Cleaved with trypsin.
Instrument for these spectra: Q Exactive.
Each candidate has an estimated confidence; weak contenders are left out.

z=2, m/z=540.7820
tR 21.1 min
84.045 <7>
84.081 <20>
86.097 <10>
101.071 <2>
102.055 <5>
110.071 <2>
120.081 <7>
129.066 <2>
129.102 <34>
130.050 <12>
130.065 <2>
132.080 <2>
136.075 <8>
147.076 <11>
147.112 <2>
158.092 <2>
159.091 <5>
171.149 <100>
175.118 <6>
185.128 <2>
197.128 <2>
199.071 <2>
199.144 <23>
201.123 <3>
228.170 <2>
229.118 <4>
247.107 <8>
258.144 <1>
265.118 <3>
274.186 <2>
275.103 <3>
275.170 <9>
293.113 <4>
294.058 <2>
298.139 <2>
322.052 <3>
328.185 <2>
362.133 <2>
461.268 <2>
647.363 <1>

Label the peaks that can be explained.
147.08,y1+ +Q
275.17,y2+ +K
461.27,y4+ +SV
199.14,b2+ +VV
328.19,b3+ +E
129.07,y1-H2O+
130.05,y1-NH3+
258.14,y2-NH3+
171.15,a2+
201.12,VE-CO internal
228.17,VK internal
229.12,VE internal
265.12,EY-CO internal
275.10,EY-H2O internal
293.11,EY internal
84.05,imm(E-H2O)
84.08,imm(K-NH3)
101.07,imm(Q)
102.06,imm(E)
136.08,imm(Y)

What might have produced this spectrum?
VVEYESVKQ
How sure: 0.99